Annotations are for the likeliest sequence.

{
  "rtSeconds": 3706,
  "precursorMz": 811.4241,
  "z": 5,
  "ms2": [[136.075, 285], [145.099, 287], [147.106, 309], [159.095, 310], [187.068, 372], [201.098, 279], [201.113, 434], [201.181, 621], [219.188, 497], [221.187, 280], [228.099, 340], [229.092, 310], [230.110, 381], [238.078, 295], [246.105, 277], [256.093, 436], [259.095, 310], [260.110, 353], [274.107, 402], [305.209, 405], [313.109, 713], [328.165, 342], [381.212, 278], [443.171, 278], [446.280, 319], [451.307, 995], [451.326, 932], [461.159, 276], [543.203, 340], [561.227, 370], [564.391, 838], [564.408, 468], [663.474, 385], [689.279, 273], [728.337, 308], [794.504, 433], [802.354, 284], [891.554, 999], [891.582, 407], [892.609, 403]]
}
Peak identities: y1 +K[+304.2054] (451.326) | y2 +L (564.408) | y3 +V (663.474) | y4 +M (794.504) | y5 +P (891.554) | y5++ (446.280) | b2 +[+42.0106]-GS (187.068) | b3 +S (274.107) | b7 (689.279) | b8 +I (802.354) | b3-H2O (256.093) | b4-H2O (313.109) | b6-H2O (543.203) | a3 (246.105)
Peptide matches:
1. [+42.0106]-GSSGETQITPTVVSDEEANLFGMQLASASVLPMVLK[+304.2054], probable
Mods: acetylation on the N-terminus and an iTRAQ 8-plex tag on K36 | Elemental formula: C169[13C]7H290N43[15N]O60S2 | Calculated monoisotopic mass: 4052.0641 Da | Precursor mass error: +4.9 ppm | Intensity explained: 39% | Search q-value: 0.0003 | Species: Arachis hypogaea | Order not fixed by the main ion series: G1-S2, G4-Q7, T9-L31

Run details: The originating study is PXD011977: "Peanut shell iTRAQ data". Biological source: Arachis hypogaea. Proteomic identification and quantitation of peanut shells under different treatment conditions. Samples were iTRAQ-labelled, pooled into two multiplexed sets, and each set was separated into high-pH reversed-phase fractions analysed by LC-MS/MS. Recorded for this sample: run type: fraction series; material: shell; extract: high-pH reversed-phase peptide fraction; itraq channels: mixed treatment conditions. Proteins were subjected to digestion with trypsin. The instrument was TripleTOF 5600.